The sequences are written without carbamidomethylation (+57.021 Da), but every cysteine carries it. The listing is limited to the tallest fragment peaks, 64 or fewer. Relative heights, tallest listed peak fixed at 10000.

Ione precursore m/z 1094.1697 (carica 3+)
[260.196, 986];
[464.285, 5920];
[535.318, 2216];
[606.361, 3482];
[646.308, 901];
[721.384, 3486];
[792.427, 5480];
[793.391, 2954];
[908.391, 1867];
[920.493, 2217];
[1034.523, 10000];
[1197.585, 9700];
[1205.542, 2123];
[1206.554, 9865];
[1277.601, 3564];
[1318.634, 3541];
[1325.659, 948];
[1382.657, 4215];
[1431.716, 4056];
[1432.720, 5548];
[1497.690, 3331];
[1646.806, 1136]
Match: KSDDSLFDANIATFEEDGGAYNQADAAGFIK (confidence 0.99)
Chemical formula: C143H210N36O53
Calculated mass: 3279.4844 Da
Error: +0.9 ppm
Bond coverage: 16 of 30
Organism: Pseudomonas putida
Precursor neutral mass: 3279.487 Da
Peak annotations: 260.196 [y2], 464.285 [y4], 535.318 [y5], 606.361 [y6], 721.384 [y7], 792.427 [y8], 920.493 [y9], 1034.523 [y10], 1197.585 [y11], 1325.659 [y13], 1382.657 [y14], 1497.690 [y15], 646.308 [b6], 908.391 [b8], 1206.554 [b11], 1277.601 [b12]

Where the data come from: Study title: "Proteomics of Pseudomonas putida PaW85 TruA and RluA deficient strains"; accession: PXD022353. The sample originates from Pseudomonas putida KT2440. Experimental condition: strain: PaW85 (KT2440 isogenic); material: whole cells; genotype: truA deletion; medium: M9 glucose + casamino acids; time: mid-log phase. Proteins were cut into peptides with trypsin. The instrument in this experiment was LTQ Orbitrap XL.